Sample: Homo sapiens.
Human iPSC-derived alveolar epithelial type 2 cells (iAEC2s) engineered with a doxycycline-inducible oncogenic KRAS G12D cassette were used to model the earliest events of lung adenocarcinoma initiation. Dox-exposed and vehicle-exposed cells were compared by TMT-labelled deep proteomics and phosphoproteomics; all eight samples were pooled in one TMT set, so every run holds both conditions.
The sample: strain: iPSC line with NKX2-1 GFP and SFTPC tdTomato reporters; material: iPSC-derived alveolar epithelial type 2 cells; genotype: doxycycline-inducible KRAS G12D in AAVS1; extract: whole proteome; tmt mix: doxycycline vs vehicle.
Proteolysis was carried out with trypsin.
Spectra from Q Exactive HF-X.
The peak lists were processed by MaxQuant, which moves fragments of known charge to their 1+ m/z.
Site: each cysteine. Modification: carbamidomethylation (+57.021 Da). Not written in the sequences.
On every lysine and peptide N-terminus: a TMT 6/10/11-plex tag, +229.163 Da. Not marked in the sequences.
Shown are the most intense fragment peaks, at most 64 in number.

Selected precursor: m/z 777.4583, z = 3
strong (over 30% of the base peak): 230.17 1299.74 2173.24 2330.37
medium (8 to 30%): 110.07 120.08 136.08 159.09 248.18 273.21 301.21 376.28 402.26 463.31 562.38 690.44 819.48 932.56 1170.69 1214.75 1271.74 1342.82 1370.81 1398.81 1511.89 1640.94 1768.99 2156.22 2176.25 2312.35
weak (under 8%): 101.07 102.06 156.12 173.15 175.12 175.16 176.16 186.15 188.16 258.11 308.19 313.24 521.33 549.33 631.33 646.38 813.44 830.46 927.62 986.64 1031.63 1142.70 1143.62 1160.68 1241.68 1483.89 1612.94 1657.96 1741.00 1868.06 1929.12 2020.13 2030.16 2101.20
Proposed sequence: ATFTYKEVLEQVSK 99%
Modified residues: only the fixed ones
Molecular formula: C99[13C]12H179N20[15N]3O30
Error: +1.2 ppm
Matched intensity: 70%
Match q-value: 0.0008
Order not shown by the fragments: T4-Y5
Identified fragments: 376.28 (y1+), 463.31 (y2+), 562.38 (y3+), 690.44 (y4+), 819.48 (y5+), 932.56 (y6+), 1031.63 (y7+), 1160.68 (y8+), 1929.12 (y12+), 2030.16 (y13+), 301.21 (b1+), 402.26 (b2+), 549.33 (b3+), 813.44 (b5+), 1170.69 (b6+), 1299.74 (b7+), 1398.81 (b8+), 1511.89 (b9+), 1640.94 (b10+), 1768.99 (b11+), 1868.06 (b12+), 273.21 (a1+), 521.33 (a3+), 1142.70 (a6+), 1271.74 (a7+), 1370.81 (a8+), 1612.94 (a10+), 1741.00 (a11+), 2330.37 (parent+), 258.11 (int(EQ)), 101.07 (imm(Q)), 102.06 (imm(E)), 120.08 (imm(F)), 136.08 (imm(Y)), 230.17 (intact tag)